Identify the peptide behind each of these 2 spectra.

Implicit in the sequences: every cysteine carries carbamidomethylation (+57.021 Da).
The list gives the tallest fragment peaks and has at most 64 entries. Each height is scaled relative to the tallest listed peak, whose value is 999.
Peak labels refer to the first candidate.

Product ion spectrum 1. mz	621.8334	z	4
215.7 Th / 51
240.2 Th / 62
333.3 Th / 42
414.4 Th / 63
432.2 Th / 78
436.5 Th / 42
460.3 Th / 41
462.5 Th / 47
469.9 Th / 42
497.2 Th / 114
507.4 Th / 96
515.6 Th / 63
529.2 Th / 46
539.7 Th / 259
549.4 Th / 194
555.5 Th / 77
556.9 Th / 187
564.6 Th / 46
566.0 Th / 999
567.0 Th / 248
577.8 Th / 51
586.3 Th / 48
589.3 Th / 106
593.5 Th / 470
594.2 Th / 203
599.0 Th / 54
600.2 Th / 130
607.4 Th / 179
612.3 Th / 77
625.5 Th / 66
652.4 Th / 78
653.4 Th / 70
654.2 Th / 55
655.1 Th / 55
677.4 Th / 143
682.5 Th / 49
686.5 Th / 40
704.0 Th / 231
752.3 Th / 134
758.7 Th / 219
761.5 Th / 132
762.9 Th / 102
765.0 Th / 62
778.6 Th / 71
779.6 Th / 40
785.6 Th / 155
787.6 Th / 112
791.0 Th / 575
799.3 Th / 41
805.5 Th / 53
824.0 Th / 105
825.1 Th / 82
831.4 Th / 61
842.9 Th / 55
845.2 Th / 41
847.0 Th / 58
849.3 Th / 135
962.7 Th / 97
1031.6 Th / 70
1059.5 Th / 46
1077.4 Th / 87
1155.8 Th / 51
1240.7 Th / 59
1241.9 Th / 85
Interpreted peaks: 539.7: b9(2+) | 549.4: y5 | 566.0: y11(2+) | 652.4: b6 | 677.4: y6 or b11(2+) | 704.0: y13(2+) | 758.7: y20(3+) | 761.5: y14(2+) | 762.9: b13(2+) | 791.0: y21(3+) | 799.3: b7 | 842.9: y15(2+) | 962.7: b8 | 1077.4: b9 | 1240.7: b10
Peptide: IPEKLAFYDYIGNNPAKGGLFR as its M+1 isotope
Estimated confidence: firm, 99%
Modified residues: none | Elemental formula: C117H175N29O31 | Backbone bonds with an ion: 10 of 21 | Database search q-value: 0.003

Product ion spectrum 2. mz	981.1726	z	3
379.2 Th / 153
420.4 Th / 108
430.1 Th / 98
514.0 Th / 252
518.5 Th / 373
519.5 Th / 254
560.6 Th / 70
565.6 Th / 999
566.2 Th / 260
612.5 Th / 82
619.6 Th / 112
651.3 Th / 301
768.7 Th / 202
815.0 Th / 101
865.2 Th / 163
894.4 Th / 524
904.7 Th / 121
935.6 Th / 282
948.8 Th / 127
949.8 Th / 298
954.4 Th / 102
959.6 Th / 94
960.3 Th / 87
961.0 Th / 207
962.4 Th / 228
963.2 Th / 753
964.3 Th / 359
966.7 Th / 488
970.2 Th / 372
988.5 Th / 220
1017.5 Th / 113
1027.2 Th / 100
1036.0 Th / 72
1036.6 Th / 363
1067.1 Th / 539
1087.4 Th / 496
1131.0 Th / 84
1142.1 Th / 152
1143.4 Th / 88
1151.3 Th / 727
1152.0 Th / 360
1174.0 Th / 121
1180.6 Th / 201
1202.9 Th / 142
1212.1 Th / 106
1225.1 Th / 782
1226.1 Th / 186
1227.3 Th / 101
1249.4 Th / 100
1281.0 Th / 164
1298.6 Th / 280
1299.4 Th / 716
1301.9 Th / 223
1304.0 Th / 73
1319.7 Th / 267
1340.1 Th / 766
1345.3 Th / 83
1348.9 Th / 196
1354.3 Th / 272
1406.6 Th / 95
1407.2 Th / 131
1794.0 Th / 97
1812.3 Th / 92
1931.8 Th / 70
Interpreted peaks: 518.5: y4 | 565.6: y10(2+) | 651.3: y12(2+) | 815.0: y15(2+) | 959.6: y8 | 962.4: y18(2+) | 1017.5: b8 | 1027.2: y19-H2O(2+) | 1036.6: y19(2+) | 1142.1: y21-H2O(2+) | 1151.3: y21(2+) | 1212.1: b22(2+) | 1225.1: y22(2+) | 1298.6: y23(2+) | 1301.9: y12 or b24-NH3(2+) | 1348.9: y24(2+)
Peptide: M[+15.9949]PTFFETFPVVLVDGDGIVRADVPFR as its M+1 isotope
Estimated confidence: good, 90%
Modified residues: oxidation on M1 | Elemental formula: C137H206N32O38S | Backbone bonds with an ion: 11 of 25 | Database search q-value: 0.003

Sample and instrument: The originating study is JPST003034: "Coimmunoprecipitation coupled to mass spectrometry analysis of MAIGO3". Taxonomy: Arabidopsis thaliana. The study seeks proteins that interact with MAIGO3, a plant-specific ER transmembrane protein that stabilizes Golgi-associated ER exit sites in Arabidopsis. GFP-MAIGO3 was immunoprecipitated and co-purified proteins were identified by mass spectrometry. Protease for the digest: trypsin. Note that the instrument was LTQ Orbitrap. Fragment masses are of low resolution, good to about 0.5 m/z.